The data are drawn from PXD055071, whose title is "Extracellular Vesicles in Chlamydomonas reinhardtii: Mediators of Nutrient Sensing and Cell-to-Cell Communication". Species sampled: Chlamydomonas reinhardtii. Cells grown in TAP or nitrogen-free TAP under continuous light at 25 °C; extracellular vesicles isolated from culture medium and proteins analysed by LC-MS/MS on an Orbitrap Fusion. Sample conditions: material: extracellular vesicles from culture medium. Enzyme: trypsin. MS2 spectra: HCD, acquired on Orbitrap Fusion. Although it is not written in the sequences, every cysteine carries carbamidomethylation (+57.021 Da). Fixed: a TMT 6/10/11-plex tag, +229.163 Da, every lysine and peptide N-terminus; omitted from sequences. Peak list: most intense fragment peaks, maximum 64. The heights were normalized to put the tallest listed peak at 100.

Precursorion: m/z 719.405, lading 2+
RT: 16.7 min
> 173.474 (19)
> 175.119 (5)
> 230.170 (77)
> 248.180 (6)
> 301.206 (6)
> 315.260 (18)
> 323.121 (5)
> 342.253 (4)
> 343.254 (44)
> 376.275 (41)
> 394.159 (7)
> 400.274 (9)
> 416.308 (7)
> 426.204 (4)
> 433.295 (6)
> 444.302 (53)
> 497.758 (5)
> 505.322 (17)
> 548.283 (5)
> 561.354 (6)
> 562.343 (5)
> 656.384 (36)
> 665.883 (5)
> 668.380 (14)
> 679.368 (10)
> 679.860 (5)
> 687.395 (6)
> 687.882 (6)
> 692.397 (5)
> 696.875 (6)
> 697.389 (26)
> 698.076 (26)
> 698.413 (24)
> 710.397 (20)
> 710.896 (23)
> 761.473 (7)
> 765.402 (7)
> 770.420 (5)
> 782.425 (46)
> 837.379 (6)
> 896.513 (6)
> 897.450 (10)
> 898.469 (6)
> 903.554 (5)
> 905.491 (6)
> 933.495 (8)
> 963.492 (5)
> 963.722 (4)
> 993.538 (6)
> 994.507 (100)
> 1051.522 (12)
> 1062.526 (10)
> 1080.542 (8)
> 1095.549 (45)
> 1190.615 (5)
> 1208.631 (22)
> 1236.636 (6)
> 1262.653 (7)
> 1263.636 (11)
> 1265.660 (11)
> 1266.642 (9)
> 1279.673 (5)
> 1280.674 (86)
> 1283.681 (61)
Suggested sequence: LTPDNYEK
Estimated probability: 0.99
Close rivals: -
Modified residues: only the fixed ones; Chemical formula: C59[13C]8H106N12[15N]2O20; Calculated monoisotopic mass: 1436.7917 Da; Explained intensity: 55%; Protein: MI domain-containing protein (CHLRE_17g696250v5, A0A2K3CNL9); Protein's organism: Chlamydomonas reinhardtii; Precursor neutral mass: 1436.795 Da; Order taken from the database: none
Ions assigned: 376.275 y1; 505.322 y2; 668.380 y3; 782.425 y4; 897.450 y5; 994.507 y6; 497.758 y6^2+; 1095.549 y7; 548.283 y7^2+; 343.254 b1; 444.302 b2; 656.384 b4; 770.420 b5; 933.495 b6; 1062.526 b7; 765.402 y4-NH3; 315.260 a1; 416.308 a2; 905.491 a6; 710.397 p-H2O^2+; 710.896 p-NH3^2+; 230.170 cleaved tag